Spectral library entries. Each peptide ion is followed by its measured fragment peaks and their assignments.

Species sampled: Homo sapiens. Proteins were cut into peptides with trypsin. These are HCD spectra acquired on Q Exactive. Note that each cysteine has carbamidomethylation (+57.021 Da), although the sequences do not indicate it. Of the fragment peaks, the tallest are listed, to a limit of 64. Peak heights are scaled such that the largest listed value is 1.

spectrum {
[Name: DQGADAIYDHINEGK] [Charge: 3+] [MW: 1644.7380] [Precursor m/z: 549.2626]
Mass      height    ion
120.082   0.303
129.068   0.117
129.104   0.561     y1-H2O
130.089   0.137     y1-NH3
133.063   0.481
136.077   1.000     imm. Y
141.104   0.458
143.120   0.171
147.115   0.292     y1
159.077   0.218
169.100   0.987
171.115   0.201
175.120   0.222
185.095   0.105
187.110   0.797     y2-NH3
201.126   0.372
204.136   0.210     y2
215.104   0.218
217.086   0.114
218.154   0.160
226.124   0.156
227.070   0.184     b2-NH3
229.123   0.121
243.149   0.122
244.096   0.407     b2
244.167   0.251
258.149   0.138
268.169   0.238
301.191   0.096
315.127   0.202
327.173   0.120
330.135   0.124
381.226   0.181
383.199   0.564
416.235   0.280
468.285   0.097
488.245   0.163
488.737   0.107
515.300   0.172
544.783   0.118     y9++
545.303   0.293
584.306   0.216
602.332   0.830
628.381   0.217
638.320   0.104
657.405   0.210
664.367   0.133
697.376   0.166     y6
701.858   0.099
702.343   0.132
715.416   0.482
756.400   0.137
761.434   0.471
763.420   0.097
770.479   0.139
812.395   0.156     y7
830.446   0.754
831.434   0.200
885.514   0.665
924.492   0.110
929.514   0.653
975.463   0.306     y8
977.498   0.419
1000.542  0.372
}
Conf.: firm